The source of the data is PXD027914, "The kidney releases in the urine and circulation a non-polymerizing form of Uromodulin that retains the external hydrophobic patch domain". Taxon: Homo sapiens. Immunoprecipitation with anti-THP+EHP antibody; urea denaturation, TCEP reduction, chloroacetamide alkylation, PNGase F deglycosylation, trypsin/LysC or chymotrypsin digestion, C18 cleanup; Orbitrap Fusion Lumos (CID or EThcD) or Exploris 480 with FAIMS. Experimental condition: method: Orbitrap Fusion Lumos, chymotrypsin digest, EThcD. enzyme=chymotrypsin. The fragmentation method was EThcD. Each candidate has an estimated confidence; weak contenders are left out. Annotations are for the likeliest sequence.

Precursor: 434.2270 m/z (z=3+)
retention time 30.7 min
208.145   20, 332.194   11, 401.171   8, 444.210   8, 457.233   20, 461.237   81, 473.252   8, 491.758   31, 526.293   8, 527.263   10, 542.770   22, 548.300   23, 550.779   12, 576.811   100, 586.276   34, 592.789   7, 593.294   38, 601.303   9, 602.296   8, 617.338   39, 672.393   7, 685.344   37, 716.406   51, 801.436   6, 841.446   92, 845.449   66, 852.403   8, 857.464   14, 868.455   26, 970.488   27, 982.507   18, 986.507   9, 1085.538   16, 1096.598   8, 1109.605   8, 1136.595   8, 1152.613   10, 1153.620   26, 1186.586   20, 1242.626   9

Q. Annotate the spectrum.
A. 473.252 is y4 | 602.296 is y5 +E | 857.464 is y7 +RV | 986.507 is y8 +E | 550.779 is y9++ +N | 601.303 is y10++ +T | 457.233 is z4 | 586.276 is z5 +E | 685.344 is z6 +V | 841.446 is z7 +R | 970.488 is z8 +E | 542.770 is z9++ +N | 593.294 is z10++ +T | 444.210 is b4 | 332.194 is c3 +VTN | 461.237 is c4 +E | 617.338 is c5 +R | 716.406 is c6 +V | 845.449 is c7 +E | 982.507 is c8 +H | 491.758 is c8++ | 548.300 is c9++ +I | 1152.613 is c10 +G | 576.811 is c10++ | 592.789 is y10-NH3++ | 1085.538 is z9+H | 1186.586 is z10+H

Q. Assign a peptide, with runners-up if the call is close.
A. VTNERVEHIGF
Est. probability: 99%